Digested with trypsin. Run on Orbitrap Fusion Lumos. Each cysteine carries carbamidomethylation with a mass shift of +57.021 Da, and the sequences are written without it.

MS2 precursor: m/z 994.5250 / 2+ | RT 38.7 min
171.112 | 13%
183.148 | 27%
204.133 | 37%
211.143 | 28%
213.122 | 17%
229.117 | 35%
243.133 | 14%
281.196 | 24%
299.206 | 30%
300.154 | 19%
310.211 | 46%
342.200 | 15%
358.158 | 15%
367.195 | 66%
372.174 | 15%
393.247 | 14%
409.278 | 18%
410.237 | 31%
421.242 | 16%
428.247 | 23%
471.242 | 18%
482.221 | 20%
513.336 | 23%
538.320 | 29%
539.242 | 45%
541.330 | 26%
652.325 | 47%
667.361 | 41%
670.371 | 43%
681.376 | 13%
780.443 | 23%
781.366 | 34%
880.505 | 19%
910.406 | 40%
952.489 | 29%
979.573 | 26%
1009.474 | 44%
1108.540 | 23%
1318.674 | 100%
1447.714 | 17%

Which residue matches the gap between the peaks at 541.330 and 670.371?
The gap comes to 129.041. The residue that fits is glutamate (E), residue mass 129.043.

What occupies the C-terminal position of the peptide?
Lysine (K)

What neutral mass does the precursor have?
1987.035 Da, found by subtracting 1.00728 from the m/z and multiplying the difference by 2.

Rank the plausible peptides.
{"KAVELEPLVVEELGDYGK": "almost certain"}

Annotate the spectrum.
{"int(AV)": 171.11, "int(PL-CO)": 183.15, "y2+": 204.13, "int(PL)": 211.14, "int(VE)": 229.12, "int(EL)": 243.13, "b3-H2O+": 281.20, "b3+": 299.21, "int(AVE)": 300.15, "int(PLV)": 310.21, "int(VEL)": 342.20, "int(VEE)": 358.16, "y3+": 367.20, "int(ELE)": 372.17, "int(PLVV)": 409.28, "b4-H2O+": 410.24, "b4+": 428.25, "int(VELE)": 471.24, "y4+": 482.22, "a5+": 513.34, "int(PLVVE)": 538.32, "y5+": 539.24, "b5+": 541.33, "y6+": 652.33, "int(PLVVEE)": 667.36, "b6+": 670.37, "y7+": 781.37, "b8+": 880.51, "y8+": 910.41, "b9+": 979.57, "y9+": 1009.47, "y10+": 1108.54, "y12+": 1318.67, "y13+": 1447.71}

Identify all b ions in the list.
b3, b4, b5, b6, b8 and b9.

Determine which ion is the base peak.
Peak at m/z 1318.674, assigned y12+: the last 12 residues (PLVVEELGDYGK), charge 1+.

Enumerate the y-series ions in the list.
y2, y3, y4, y5, y6, y7, y8, y9, y10, y12 and y13.